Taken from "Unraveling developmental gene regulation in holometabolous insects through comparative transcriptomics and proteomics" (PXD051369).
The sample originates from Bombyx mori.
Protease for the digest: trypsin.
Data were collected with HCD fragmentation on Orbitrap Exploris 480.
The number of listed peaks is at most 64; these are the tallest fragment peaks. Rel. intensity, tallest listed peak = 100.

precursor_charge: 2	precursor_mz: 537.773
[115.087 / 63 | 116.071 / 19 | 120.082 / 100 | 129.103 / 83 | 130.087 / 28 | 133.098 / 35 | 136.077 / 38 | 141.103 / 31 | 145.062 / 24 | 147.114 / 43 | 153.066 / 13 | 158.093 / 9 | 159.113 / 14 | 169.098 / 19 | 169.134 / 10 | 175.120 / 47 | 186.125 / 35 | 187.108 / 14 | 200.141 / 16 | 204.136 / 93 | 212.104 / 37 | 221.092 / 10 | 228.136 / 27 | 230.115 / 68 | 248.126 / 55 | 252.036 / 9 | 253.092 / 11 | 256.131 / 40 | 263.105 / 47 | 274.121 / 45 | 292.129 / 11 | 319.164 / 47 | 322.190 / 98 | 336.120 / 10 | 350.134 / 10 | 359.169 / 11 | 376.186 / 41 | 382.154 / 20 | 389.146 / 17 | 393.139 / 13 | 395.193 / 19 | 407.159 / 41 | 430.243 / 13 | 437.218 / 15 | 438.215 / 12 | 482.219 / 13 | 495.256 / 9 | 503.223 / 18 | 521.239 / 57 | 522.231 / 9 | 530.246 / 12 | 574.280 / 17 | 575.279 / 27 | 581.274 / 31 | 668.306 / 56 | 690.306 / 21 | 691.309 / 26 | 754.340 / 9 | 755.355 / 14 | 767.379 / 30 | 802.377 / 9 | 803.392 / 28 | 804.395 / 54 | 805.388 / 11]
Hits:
- SK[Carbamidomethyl]LDHDFR, probability 75%
- [Carbamidomethyl]-SKLDHDFR, probability 10%
Measured neutral mass: 1073.531 Da
Assignments (best match): y1 +R 175.120, y2 +F 322.190, y3 +D 437.218, y4 +H 574.280, y1-NH3 158.093, b2-NH3 256.131, imm. F 120.082